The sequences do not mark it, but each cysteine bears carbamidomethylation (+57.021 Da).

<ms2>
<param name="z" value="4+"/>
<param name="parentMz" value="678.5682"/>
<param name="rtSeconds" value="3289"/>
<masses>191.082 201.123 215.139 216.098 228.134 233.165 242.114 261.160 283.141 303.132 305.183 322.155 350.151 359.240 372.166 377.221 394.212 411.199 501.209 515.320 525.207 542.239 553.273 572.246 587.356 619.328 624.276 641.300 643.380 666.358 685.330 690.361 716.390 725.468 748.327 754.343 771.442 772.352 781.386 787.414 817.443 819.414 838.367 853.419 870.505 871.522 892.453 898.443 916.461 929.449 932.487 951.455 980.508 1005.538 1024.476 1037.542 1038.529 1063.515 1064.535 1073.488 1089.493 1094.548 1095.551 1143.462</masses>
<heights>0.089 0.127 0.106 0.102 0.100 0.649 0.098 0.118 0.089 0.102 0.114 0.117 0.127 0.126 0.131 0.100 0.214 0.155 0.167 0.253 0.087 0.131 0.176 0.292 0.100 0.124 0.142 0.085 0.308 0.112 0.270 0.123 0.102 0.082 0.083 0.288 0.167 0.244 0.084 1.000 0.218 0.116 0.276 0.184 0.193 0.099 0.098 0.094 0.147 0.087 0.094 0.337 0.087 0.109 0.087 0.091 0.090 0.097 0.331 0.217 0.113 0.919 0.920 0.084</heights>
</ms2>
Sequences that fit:
1. AYHEALSVSDITNSCFEPANQMVK	very high
PTMs: only the fixed ones | Chemical formula: C116H179N31O40S2 | Theoretical neutral mass: 2710.2367 Da | Precursor mass error: +2.6 ppm | Neutral mass: 2710.244 Da
Explained peaks: 377.221 is y3; 619.328 is y5; 690.361 is y6; 787.414 is y7; 394.212 is y7 2+; 916.461 is y8; 1063.515 is y9; 372.166 is b3; 501.209 is b4; 572.246 is b5; 685.330 is b6; 1073.488 is b10; 898.443 is y8-H2O; 754.343 is b7-H2O; 853.419 is b8-H2O; 283.141 is int PAN; 303.132 is int TNS; 411.199 is int PANQ; 542.239 is int PANQM

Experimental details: For digestion, trypsin was used. The spectra were recorded with HCD fragmentation.